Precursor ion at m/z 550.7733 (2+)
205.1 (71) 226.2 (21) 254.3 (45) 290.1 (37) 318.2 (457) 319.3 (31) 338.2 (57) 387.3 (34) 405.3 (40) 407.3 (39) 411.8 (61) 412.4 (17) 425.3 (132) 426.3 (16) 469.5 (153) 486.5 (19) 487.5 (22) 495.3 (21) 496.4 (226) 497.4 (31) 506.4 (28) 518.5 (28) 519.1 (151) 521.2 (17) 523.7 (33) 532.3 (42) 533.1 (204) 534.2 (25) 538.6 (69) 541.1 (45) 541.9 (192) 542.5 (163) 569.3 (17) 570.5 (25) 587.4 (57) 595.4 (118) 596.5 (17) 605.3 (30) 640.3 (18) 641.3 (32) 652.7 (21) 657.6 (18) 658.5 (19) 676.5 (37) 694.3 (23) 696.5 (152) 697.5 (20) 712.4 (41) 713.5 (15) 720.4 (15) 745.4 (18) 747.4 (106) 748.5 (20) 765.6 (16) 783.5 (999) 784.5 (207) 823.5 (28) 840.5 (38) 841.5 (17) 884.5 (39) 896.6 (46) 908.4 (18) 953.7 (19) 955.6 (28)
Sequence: M[+15.9949]GISTVASYR (secure, 99%)
Mods: oxidation on M1; Calculated monoisotopic mass: 1099.5332 Da; Precursor mass error: -1.0 ppm; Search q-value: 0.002
Peak identities: y7 at 783.5, b3 at 318.2, y4 at 496.4, y7 iso1 at 784.5, precursor-H2O^2+ at 541.9, y6 at 696.5, y3 at 425.3, y5 at 595.4, b2 at 205.1, b6-H2O at 587.4, y2 at 338.2, y8 at 896.6, b4 at 405.3, y3-H2O at 407.3, b7 at 676.5, b4-H2O at 387.3, y4 iso1 at 497.4, b6 at 605.3, b5 at 506.4, y6 iso1 at 697.5, y5 iso1 at 596.5, y3 iso1 at 426.3

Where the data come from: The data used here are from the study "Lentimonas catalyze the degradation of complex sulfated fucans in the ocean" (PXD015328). The digest was prepared with trypsin. The peptide ions were fragmented by CID; the mass spectrometer was LTQ Orbitrap. Low-resolution MS/MS; allow 0.5 m/z on fragment masses.